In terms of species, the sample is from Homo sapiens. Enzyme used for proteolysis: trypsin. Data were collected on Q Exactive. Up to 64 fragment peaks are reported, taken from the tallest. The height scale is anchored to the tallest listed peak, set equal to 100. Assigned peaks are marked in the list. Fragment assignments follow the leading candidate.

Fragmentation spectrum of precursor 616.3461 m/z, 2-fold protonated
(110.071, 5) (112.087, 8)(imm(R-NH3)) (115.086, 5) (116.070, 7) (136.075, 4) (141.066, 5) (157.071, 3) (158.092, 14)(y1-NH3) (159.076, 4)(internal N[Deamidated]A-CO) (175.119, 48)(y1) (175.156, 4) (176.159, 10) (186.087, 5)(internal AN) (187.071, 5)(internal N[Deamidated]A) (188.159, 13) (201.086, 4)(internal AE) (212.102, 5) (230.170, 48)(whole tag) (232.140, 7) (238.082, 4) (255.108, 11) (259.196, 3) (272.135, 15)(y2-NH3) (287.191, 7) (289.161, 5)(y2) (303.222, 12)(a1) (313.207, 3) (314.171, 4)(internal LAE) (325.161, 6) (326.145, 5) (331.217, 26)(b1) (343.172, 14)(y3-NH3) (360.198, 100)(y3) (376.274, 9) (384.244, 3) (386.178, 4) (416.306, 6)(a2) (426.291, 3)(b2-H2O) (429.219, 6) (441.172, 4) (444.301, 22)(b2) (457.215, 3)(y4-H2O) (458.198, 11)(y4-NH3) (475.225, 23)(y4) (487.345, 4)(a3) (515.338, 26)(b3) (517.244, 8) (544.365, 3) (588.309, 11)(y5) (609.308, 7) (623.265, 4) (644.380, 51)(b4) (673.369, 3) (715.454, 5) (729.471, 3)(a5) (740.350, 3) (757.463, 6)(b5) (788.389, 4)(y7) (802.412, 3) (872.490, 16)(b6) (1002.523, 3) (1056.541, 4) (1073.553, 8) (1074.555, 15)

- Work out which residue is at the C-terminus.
  Arginine, i.e. R.

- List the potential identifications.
  [TMT6plex]-TLAEIN[Deamidated]ANR
Match confidence: 99%